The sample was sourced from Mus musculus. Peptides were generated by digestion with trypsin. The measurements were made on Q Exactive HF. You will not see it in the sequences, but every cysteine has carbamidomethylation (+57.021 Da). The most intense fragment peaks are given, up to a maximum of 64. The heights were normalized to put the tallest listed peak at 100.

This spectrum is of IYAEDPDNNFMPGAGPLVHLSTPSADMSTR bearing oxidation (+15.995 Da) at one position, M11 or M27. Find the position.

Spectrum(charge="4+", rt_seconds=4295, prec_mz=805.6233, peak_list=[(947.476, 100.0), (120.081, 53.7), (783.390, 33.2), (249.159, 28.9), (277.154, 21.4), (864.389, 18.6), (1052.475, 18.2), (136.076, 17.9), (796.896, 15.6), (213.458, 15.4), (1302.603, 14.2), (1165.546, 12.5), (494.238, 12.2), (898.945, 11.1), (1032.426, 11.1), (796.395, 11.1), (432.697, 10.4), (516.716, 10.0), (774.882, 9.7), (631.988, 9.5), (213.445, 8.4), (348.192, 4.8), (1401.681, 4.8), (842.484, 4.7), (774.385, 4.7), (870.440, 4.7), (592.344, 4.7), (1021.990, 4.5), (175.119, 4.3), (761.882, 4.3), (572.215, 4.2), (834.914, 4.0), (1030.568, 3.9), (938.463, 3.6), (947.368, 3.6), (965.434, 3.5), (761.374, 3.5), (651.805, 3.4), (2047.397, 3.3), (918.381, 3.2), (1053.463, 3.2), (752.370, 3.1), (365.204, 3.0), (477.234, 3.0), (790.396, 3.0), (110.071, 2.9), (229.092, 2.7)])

So it is M11: IYAEDPDNNFM(+15.99)PGAGPLVHLSTPSADMSTR. Supporting ion data: y(8) at 864.389, y(19)++ at 947.476 and y(10) at 1052.475. Fit: M11, not M27.

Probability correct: 0.99
Assigned peaks: {"947.476": "y(19)++", "120.081": "Imm-F", "249.159": "a(2)", "277.154": "b(2)", "864.389": "y(8)", "1052.475": "y(10)", "136.076": "Imm-Y", "1302.603": "y(12)", "1165.546": "y(11)", "494.238": "y(4)", "898.945": "y(18)++", "1032.426": "b(9)", "432.697": "y(8)++", "631.988": "y(19)+++", "348.192": "b(3)", "1401.681": "y(13)", "870.440": "y(17)++", "175.119": "y(1)", "834.914": "y(16)++", "938.463": "y(19)-H2O++", "965.434": "y(9)", "651.805": "y(12)++", "918.381": "b(8)", "477.234": "b(4)", "110.071": "Imm-H", "229.092": "internal NN"}